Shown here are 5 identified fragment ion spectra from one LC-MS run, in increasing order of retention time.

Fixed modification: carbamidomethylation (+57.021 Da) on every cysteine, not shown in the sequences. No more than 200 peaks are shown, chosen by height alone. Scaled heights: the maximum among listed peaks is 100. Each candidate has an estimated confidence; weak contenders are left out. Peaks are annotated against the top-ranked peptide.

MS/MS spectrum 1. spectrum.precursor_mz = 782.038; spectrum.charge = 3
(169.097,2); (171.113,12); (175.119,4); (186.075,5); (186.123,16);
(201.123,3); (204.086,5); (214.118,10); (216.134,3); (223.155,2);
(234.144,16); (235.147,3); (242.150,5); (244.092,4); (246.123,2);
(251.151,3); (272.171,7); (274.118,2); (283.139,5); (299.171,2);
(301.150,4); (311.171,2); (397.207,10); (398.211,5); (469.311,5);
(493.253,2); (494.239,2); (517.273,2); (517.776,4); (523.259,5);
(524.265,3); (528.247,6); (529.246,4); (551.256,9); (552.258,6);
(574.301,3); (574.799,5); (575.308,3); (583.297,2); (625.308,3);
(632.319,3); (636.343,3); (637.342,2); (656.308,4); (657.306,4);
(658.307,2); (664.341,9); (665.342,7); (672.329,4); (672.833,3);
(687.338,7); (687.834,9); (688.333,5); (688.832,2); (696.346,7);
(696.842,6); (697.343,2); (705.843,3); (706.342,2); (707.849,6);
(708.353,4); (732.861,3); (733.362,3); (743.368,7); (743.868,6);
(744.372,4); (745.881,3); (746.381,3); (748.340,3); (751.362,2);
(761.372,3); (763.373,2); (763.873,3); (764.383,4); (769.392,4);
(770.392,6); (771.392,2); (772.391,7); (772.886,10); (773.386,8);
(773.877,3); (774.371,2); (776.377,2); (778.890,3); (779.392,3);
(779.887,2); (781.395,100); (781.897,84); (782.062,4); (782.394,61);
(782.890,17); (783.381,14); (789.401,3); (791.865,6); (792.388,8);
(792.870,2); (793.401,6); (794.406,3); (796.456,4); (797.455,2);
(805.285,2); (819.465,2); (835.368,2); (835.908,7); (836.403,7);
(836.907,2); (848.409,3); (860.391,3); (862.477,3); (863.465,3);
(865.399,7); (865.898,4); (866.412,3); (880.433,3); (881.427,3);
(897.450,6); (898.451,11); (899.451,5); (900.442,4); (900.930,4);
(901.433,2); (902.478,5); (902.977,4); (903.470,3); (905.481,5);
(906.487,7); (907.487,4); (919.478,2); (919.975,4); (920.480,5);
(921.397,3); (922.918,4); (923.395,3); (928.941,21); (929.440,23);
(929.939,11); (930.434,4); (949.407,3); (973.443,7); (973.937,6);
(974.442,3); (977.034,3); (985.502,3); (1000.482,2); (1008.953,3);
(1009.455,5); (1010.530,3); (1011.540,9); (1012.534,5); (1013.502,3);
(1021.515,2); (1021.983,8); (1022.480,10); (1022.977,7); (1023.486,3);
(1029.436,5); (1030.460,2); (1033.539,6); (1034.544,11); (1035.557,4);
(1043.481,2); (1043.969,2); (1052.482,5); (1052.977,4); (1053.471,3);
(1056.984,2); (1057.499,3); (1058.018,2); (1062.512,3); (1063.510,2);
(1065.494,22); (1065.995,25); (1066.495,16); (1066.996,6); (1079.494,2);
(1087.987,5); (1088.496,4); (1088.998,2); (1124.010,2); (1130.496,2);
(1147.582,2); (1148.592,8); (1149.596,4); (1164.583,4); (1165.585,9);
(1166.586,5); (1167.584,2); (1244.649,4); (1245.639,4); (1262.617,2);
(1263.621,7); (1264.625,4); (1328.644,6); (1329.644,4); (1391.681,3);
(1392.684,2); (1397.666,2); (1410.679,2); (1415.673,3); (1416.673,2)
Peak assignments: y1 +R = 175.12, y2 +P = 272.17, y8 = 985.50, y8^2+ = 493.25, y12^2+ = 672.33, y13^2+ +A = 707.85, y14^2+ +A = 743.37, y15^2+ +A = 778.89, y16^2+ +N = 835.91, y18^2+ +GE = 928.94, y19^2+ +W = 1021.98, y20^2+ +S = 1065.49, b2 +NV = 214.12, b3 +S = 301.15, y13-NH3 = 1397.67, y20-NH3^2+ = 1056.98, b3-H2O = 283.14, a2 = 186.12, y12^2+ M+1 = 672.83, y13^2+ M+1 = 708.35, y14^2+ M+1 = 743.87, y14^2+ M+2 = 744.37, y15^2+ M+1 = 779.39, y15^2+ M+2 = 779.89, y16^2+ M+1 = 836.40, y16^2+ M+2 = 836.91, y18^2+ M+1 = 929.44, y18^2+ M+2 = 929.94, y18^2+ M+3 = 930.43, y19^2+ M+1 = 1022.48, y19^2+ M+2 = 1022.98, y19^2+ M+3 = 1023.49, y20^2+ M+1 = 1066.00, y20^2+ M+2 = 1066.50, y20^2+ M+3 = 1067.00
Matches:
  NVSWGENAAAGSVDEETPRTPR selected as M+1, probability 99%
Chemical formula: C97H151N31O37
Explained intensity: 22%
Neutral mass: 2343.092 Da (M+1 peak)
Residues the ladder does not order: N1-V2, G5-E6, G11-D14, E15-T20

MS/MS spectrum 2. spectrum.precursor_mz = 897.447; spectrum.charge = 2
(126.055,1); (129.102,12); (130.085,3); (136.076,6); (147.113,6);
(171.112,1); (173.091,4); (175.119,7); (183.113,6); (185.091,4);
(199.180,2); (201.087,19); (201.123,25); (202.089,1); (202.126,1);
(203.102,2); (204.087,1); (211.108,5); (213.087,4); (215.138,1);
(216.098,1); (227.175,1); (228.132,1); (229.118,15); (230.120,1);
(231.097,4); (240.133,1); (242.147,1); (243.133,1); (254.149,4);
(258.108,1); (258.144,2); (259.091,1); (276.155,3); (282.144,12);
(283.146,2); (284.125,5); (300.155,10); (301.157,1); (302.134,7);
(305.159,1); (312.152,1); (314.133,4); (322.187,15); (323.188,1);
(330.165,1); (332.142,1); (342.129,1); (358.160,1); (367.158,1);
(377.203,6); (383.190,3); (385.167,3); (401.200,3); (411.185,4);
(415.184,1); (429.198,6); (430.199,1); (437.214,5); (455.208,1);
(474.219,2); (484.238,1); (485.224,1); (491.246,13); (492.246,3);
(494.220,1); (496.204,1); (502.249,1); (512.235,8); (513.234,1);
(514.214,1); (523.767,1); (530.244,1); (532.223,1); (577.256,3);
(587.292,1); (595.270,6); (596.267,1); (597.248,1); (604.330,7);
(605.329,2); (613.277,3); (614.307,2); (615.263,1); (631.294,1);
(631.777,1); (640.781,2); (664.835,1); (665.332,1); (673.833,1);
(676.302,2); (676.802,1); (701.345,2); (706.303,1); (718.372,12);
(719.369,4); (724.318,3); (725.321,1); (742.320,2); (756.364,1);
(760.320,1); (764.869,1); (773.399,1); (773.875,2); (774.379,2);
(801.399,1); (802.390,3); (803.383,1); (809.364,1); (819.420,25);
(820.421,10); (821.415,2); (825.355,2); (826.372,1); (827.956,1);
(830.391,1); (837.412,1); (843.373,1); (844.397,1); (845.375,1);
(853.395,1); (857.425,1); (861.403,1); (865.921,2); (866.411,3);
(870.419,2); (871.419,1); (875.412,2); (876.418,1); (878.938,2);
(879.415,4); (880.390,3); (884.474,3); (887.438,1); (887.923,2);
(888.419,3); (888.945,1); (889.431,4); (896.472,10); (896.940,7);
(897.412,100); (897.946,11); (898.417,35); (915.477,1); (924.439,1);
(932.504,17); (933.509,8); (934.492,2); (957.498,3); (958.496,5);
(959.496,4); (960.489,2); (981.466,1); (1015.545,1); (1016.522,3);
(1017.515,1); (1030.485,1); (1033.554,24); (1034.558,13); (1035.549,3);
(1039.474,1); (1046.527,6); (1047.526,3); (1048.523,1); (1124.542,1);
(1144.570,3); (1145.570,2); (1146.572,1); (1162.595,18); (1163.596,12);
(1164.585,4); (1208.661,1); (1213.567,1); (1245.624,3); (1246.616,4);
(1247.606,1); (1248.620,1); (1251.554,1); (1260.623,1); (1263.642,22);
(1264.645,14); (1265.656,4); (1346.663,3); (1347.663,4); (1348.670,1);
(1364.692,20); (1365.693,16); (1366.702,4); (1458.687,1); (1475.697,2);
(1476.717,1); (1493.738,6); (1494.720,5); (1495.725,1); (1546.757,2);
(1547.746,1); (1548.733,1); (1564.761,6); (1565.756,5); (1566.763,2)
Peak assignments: y1 +K = 147.11, y2 +E = 276.16, y3 +T = 377.20, y4 +N = 491.25, y5 +L = 604.33, y6 +N = 718.37, y7 +T = 819.42, y8 +L = 932.50, y9 +T = 1033.55, y10 +E = 1162.60, y11 +T = 1263.64, y12 +T = 1364.69, y13 +E = 1493.74, y14 +A = 1564.76, b2 +EV = 229.12, b3 +A = 300.16, b4 +E = 429.20, b5 +T = 530.24, b6 +T = 631.29, y1-H2O = 129.10, y1-NH3 = 130.09, y2-H2O = 258.14, y4-NH3 = 474.22, y6-NH3 = 701.35, y7-NH3 = 802.39, y8-NH3 = 915.48, y9-H2O = 1015.55, y9-NH3 = 1016.52, y11-H2O = 1245.62, y11-NH3 = 1246.62, y12-NH3 = 1347.66, y14-H2O = 1546.76, y14-NH3^2+ = 774.38, b2-H2O = 211.11, b3-H2O = 282.14, b4-H2O = 411.19, b5-H2O = 512.24, b6-H2O = 613.28, b7-H2O = 742.32, b8-H2O = 843.37, a2 = 201.12, a4 = 401.20, a5 = 502.25, p^2+ = 896.94, VA internal = 171.11, AE-CO internal = 173.09, TT-H2O internal = 185.09, AE internal = 201.09, TT internal = 203.10, ET-H2O internal = 213.09, TL internal = 215.14, TN internal = 216.10, NL internal = 228.13, ET internal = 231.10, AET-H2O internal = 284.13, AET internal = 302.13, AE internal M+1 = 202.09, a2 M+1 = 202.13, b2 M+1 = 230.12, b3-H2O M+1 = 283.15, b3 M+1 = 301.16, b4 M+1 = 430.20, y4 M+1 = 492.25, b5-H2O M+1 = 513.23, y5 M+1 = 605.33, y6 M+1 = 719.37, y7 M+1 = 820.42, y8 M+1 = 933.51, y9 M+1 = 1034.56, y10 M+1 = 1163.60, y11 M+1 = 1264.65, y11 M+2 = 1265.66, y12-NH3 M+1 = 1348.67, y12 M+1 = 1365.69, y12 M+2 = 1366.70, y14 M+1 = 1565.76, y14 M+2 = 1566.76
Matches:
  EVAETTETLTNLNTEK selected as M+1, probability 99%
Chemical formula: C74H125N19O32
Explained intensity: 56%
Neutral mass: 1792.879 Da (M+1 peak)
Residues the ladder does not order: E1-V2

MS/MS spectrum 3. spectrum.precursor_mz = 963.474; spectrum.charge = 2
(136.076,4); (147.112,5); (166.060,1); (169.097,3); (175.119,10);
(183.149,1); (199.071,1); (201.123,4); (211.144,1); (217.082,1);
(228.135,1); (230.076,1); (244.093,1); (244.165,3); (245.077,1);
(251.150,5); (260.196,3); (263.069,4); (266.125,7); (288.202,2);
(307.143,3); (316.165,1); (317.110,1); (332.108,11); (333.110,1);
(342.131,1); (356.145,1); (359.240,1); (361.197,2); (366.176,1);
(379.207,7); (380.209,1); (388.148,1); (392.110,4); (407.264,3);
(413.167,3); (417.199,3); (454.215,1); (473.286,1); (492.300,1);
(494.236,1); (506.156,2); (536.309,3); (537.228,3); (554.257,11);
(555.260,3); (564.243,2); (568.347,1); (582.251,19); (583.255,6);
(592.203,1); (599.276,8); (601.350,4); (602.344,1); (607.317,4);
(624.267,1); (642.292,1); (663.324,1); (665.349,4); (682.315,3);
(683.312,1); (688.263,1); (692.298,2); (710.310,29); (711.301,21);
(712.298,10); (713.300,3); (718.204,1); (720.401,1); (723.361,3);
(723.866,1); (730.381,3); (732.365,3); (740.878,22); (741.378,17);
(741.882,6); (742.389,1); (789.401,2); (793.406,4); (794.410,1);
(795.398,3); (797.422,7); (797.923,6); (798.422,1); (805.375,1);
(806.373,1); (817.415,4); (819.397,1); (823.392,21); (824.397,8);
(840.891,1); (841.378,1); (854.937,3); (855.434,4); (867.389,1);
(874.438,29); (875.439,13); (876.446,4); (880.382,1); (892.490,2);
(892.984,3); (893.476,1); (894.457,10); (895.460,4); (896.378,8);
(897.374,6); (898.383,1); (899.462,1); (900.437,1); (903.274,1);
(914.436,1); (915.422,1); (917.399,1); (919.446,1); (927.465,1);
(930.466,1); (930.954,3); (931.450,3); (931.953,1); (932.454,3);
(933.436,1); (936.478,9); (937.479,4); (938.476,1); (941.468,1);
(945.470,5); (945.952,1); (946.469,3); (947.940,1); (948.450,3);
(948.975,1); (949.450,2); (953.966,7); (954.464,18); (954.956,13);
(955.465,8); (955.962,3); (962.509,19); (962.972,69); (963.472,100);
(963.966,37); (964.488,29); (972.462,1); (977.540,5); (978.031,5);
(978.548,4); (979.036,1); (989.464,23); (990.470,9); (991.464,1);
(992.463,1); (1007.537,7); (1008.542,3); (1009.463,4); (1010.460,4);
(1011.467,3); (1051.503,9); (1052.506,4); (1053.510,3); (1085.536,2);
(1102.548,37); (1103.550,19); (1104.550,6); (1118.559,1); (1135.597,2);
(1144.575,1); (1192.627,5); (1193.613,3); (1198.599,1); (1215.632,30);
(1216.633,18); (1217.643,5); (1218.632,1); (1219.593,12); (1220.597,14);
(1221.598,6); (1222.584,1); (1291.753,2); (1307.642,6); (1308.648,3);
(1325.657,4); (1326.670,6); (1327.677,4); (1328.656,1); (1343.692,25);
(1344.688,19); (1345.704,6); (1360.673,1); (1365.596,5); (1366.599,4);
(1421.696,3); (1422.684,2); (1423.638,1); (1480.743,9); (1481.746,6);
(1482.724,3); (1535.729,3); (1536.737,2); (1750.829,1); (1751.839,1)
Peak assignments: y1 +R = 175.12, y2 +I = 288.20, y3 +A = 359.24, y4 +N = 473.29, y6 +EQ = 730.38, y7 +S = 817.42, y8 +G = 874.44, y9 +D = 989.46, y10 +L = 1102.55, y11 +I = 1215.63, y12 +Q = 1343.69, y13 +H = 1480.74, y13^2+ = 740.88, y14^2+ +I = 797.42, y15^2+ +D = 854.94, b2 +SE = 217.08, b3 +D = 332.11, b5 +IH = 582.25, b6 +Q = 710.31, b7 +I = 823.39, b8 +L = 936.48, b9 +D = 1051.50, b16 = 1750.83, y11-NH3 = 1198.60, y12-NH3 = 1326.67, y13-NH3^2+ = 732.37, b2-H2O = 199.07, b5-H2O = 564.24, b6-H2O = 692.30, a5 = 554.26, a6 = 682.32, a7 = 795.40, p-H2O^2+ = 953.97, p-NH3^2+ = 954.46, p^2+ = 962.97, ED internal = 245.08, IH internal = 251.15, HQ internal = 266.13, DIH internal = 366.18, IHQ internal = 379.21, DIHQ internal = 494.24, b3 M+1 = 333.11, IHQ internal M+1 = 380.21, a5 M+1 = 555.26, b5 M+1 = 583.26, a6 M+1 = 683.31, y13^2+ M+1 = 741.38, y13^2+ M+2 = 741.88, y13^2+ M+3 = 742.39, y14^2+ M+1 = 797.92, y14^2+ M+2 = 798.42, b7 M+1 = 824.40, y15^2+ M+1 = 855.43, y8 M+1 = 875.44, y8 M+2 = 876.45, b8 M+1 = 937.48, b8 M+2 = 938.48, p^2+ M+1 = 963.47, p^2+ M+2 = 963.97, y9 M+1 = 990.47, y9 M+2 = 991.46, y9 M+3 = 992.46, b9 M+1 = 1052.51, b9 M+2 = 1053.51, y10 M+1 = 1103.55, y10 M+2 = 1104.55, y11 M+1 = 1216.63, y11 M+2 = 1217.64, y12-NH3 M+1 = 1327.68, y12 M+1 = 1344.69, y13 M+1 = 1481.75, b16 M+1 = 1751.84
Matches:
  SEDIHQILDGSEQNAIR selected as M+1, probability 99%
Chemical formula: C79H129N25O31
Explained intensity: 64%
Neutral mass: 1924.933 Da (M+1 peak)
Residues the ladder does not order: S1-E2, E12-Q13

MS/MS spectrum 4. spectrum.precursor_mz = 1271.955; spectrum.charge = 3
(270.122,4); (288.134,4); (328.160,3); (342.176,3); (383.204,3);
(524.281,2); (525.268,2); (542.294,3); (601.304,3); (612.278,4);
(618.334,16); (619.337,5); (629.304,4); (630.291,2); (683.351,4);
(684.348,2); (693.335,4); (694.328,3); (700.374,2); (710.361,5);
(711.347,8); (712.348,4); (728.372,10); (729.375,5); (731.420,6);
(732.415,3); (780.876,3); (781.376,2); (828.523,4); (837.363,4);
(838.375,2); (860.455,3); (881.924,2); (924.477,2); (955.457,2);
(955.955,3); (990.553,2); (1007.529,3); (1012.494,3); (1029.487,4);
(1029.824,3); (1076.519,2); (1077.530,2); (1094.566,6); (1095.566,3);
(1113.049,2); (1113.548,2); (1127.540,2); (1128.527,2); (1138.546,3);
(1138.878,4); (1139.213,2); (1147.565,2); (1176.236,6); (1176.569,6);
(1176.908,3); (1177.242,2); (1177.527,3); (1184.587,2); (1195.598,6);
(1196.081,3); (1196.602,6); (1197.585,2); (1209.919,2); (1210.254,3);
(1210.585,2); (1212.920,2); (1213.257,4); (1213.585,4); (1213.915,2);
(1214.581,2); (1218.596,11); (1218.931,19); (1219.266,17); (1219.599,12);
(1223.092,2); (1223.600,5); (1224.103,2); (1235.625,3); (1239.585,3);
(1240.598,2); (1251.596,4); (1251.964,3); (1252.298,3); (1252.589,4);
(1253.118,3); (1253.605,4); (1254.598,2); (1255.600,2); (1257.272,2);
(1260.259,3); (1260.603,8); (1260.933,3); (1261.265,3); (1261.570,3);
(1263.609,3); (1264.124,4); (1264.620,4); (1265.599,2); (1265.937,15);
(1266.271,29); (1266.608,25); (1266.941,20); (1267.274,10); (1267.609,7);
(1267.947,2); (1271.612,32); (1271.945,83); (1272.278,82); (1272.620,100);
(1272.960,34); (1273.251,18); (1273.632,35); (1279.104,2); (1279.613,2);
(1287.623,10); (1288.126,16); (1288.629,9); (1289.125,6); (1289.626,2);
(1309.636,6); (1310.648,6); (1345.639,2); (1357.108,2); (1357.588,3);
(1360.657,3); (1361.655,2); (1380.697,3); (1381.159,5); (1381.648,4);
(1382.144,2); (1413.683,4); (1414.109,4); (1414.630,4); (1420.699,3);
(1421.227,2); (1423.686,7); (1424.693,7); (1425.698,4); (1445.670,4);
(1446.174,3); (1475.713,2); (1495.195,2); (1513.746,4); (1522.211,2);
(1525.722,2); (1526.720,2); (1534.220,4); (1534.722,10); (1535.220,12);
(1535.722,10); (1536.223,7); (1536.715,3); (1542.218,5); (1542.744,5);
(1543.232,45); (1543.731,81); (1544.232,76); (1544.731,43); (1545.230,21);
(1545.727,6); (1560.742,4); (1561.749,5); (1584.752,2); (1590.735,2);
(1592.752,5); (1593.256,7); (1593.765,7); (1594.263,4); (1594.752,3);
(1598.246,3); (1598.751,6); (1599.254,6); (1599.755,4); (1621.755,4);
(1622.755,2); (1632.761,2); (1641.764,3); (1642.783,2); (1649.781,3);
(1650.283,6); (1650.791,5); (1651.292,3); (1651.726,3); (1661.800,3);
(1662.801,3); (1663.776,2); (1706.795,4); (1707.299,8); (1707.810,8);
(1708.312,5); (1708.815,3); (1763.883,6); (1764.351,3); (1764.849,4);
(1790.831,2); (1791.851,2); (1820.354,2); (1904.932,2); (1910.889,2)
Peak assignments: y5 = 618.33, y6 +I = 731.42, y7 +E = 860.46, y8 +F = 1007.53, y9 +S = 1094.57, y10 +T = 1195.60, y11 +N = 1309.64, y12 +N = 1423.69, y13 +H = 1560.74, y13^2+ = 780.88, y15^2+ +TT = 881.92, y16^2+ +F = 955.46, y20^2+ = 1223.09, y21^2+ +E = 1287.62, y26^2+ = 1543.23, y27^2+ +V = 1592.75, y28^2+ +N = 1649.78, y29^2+ +N = 1706.80, b2 +WT = 288.13, b5 +INN = 629.30, b6 +V = 728.37, b8 +PV = 924.48, b11 +EAD = 1239.59, b14 +ERH = 1661.80, b15 +E = 1790.83, b18^2+ +IFT = 1076.52, b21^2+ +THN = 1252.59, b27^2+ = 1598.25, y5-NH3 = 601.30, y13-H2O = 1542.74, y21-NH3^2+ = 1279.10, y26-H2O^2+ = 1534.22, y26-NH3^2+ = 1534.72, b2-H2O = 270.12, b3-H2O = 383.20, b5-NH3 = 612.28, b6-H2O = 710.36, b6-NH3 = 711.35, a6 = 700.37, p-H2O^3+ = 1265.60, p-NH3^3+ = 1265.94, p^3+ = 1271.61, NNV internal = 328.16, INN internal = 342.18, y5 M+1 = 619.34, b6-NH3 M+1 = 712.35, b6 M+1 = 729.38, y13^2+ M+1 = 781.38, y16^2+ M+1 = 955.96, y9 M+1 = 1095.57, y10 M+1 = 1196.60, y20^2+ M+1 = 1223.60, y20^2+ M+2 = 1224.10, b11 M+1 = 1240.60, p-NH3^3+ M+1 = 1266.27, p-NH3^3+ M+2 = 1266.61, p-NH3^3+ M+3 = 1266.94, p^3+ M+1 = 1271.95, p^3+ M+2 = 1272.28, p^3+ M+3 = 1272.62, y21-NH3^2+ M+1 = 1279.61, y21^2+ M+1 = 1288.13, y21^2+ M+2 = 1288.63, y21^2+ M+3 = 1289.13, y11 M+1 = 1310.65, y12 M+1 = 1424.69, y12 M+2 = 1425.70, y26-NH3^2+ M+1 = 1535.22, y26-NH3^2+ M+2 = 1535.72, y26-NH3^2+ M+3 = 1536.22, y26^2+ M+1 = 1543.73, y26^2+ M+2 = 1544.23, y26^2+ M+3 = 1544.73, y13 M+1 = 1561.75, y27^2+ M+1 = 1593.26, y27^2+ M+2 = 1593.77, y27^2+ M+3 = 1594.26, b27^2+ M+1 = 1598.75, b27^2+ M+2 = 1599.25, b27^2+ M+3 = 1599.76, y28^2+ M+1 = 1650.28, y28^2+ M+2 = 1650.79, y28^2+ M+3 = 1651.29, b14 M+1 = 1662.80, y29^2+ M+1 = 1707.30, y29^2+ M+2 = 1707.81, y29^2+ M+3 = 1708.31
Matches:
  WTINNVPVEADERHEIFTTHNNTSFEIPFAQR selected as M+1, probability 99%
Chemical formula: C170H250N48O53
Explained intensity: 67%
Neutral mass: 3812.843 Da (M+1 peak)
Residues the ladder does not order: W1-T2, P7-V8, E9-D11, R13-H14, P28-R32

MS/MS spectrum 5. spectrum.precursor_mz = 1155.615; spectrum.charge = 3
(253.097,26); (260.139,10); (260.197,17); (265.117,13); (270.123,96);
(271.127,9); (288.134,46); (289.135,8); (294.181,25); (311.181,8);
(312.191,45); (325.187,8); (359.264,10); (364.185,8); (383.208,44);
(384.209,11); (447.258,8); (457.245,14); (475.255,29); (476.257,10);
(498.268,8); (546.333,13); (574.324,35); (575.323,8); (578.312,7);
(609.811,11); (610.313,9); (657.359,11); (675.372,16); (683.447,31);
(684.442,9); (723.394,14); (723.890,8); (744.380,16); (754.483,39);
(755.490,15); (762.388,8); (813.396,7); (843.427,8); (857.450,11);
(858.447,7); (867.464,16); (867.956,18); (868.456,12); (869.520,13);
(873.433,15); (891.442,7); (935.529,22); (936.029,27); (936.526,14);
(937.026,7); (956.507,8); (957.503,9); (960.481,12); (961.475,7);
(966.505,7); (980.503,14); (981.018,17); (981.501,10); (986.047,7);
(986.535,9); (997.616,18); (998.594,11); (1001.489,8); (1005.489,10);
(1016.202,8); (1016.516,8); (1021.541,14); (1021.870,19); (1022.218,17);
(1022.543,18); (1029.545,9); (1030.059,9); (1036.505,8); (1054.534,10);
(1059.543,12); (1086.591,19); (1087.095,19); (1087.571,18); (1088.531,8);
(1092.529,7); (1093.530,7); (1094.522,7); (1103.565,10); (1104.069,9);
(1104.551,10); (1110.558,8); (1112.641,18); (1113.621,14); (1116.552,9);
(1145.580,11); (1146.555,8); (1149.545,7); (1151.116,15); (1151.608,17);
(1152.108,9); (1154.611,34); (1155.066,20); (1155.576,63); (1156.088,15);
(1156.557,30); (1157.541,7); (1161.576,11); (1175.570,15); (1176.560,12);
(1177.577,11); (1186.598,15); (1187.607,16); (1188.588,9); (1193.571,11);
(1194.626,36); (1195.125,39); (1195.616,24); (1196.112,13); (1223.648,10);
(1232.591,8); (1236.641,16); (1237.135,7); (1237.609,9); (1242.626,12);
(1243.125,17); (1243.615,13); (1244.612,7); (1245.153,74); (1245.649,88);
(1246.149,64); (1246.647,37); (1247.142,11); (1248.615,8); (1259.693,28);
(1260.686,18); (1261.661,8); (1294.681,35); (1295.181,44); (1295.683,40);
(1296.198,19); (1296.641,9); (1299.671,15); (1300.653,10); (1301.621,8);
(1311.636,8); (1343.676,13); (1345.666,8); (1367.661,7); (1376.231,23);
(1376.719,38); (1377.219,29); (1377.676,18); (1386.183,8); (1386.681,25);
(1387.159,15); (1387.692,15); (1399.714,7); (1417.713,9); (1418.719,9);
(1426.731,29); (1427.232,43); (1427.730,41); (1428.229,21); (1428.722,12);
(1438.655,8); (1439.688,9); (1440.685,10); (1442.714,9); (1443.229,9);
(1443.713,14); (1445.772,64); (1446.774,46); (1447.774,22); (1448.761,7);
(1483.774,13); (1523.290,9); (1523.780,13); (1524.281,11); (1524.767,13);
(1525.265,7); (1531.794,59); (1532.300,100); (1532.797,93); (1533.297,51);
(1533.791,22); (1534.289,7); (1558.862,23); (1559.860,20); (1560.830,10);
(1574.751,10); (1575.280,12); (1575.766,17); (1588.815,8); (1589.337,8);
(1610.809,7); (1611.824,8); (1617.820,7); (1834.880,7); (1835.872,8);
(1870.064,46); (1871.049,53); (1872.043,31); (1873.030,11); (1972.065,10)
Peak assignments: y2 +IK = 260.20, y3 +V = 359.26, y6 +PNL = 683.45, y7 +A = 754.48, y8 +D = 869.52, y9 +K = 997.62, y10 +D = 1112.64, y11 +F = 1259.69, y12 +W = 1445.77, y12^2+ = 723.39, y13 +I = 1558.86, y16 +PTL = 1870.06, y16^2+ = 935.53, y17^2+ +T = 986.05, y19^2+ +NS = 1086.59, y20^2+ +E = 1151.12, y21^2+ +S = 1194.63, y22^2+ +T = 1245.15, y23^2+ +V = 1294.68, y24^2+ +Y = 1376.23, y25^2+ +T = 1426.73, y27^2+ +PI = 1531.79, y27^3+ = 1021.54, b2 +WT = 288.13, b4 +IP = 498.27, y22-NH3^2+ = 1236.64, y25-H2O^2+ = 1417.71, y27-NH3^2+ = 1523.29, b2-H2O = 270.12, b3-H2O = 383.21, b7-H2O = 857.45, b8-H2O = 956.51, a2 = 260.14, TY internal = 265.12, TIP-H2O internal = 294.18, TIP internal = 312.19, PNL internal = 325.19, TYV internal = 364.19, PITY internal = 475.26, PITYV internal = 574.32, PITYVT internal = 675.37, b2-H2O M+1 = 271.13, b2 M+1 = 289.14, b3-H2O M+1 = 384.21, PITY internal M+1 = 476.26, PITYV internal M+1 = 575.32, y12^2+ M+1 = 723.89, y7 M+1 = 755.49, b7-H2O M+1 = 858.45, y16^2+ M+1 = 936.03, y16^2+ M+2 = 936.53, y16^2+ M+3 = 937.03, b8-H2O M+1 = 957.50, y27^3+ M+1 = 1021.87, y19^2+ M+1 = 1087.10, y21^2+ M+1 = 1195.13, y22-NH3^2+ M+1 = 1237.14, y22^2+ M+1 = 1245.65, y22^2+ M+2 = 1246.15, y22^2+ M+3 = 1246.65, y11 M+1 = 1260.69, y23^2+ M+1 = 1295.18, y23^2+ M+2 = 1295.68, y25^2+ M+1 = 1427.23, y25^2+ M+2 = 1427.73, y25^2+ M+3 = 1428.23, y12 M+1 = 1446.77, y12 M+2 = 1447.77, y27-NH3^2+ M+1 = 1523.78, y27-NH3^2+ M+2 = 1524.28, y27^2+ M+1 = 1532.30, y27^2+ M+2 = 1532.80, y27^2+ M+3 = 1533.30, y13 M+1 = 1559.86
Matches:
  WTIPITYVTSENSTPTLIWFDKDAPNLVIK selected as M+2, probability 99%
Chemical formula: C163H248N36O47
Explained intensity: 56%
Neutral mass: 3463.823 Da (M+2 peak)
Residues the ladder does not order: W1-T2, N12-S13, P15-L17, P25-L27, I29-K30

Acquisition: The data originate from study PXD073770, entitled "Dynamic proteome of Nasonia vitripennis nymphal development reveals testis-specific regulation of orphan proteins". Source organism: Nasonia vitripennis. Protein cleavage by trypsin. The experiment used Q Exactive HF as its mass spectrometer.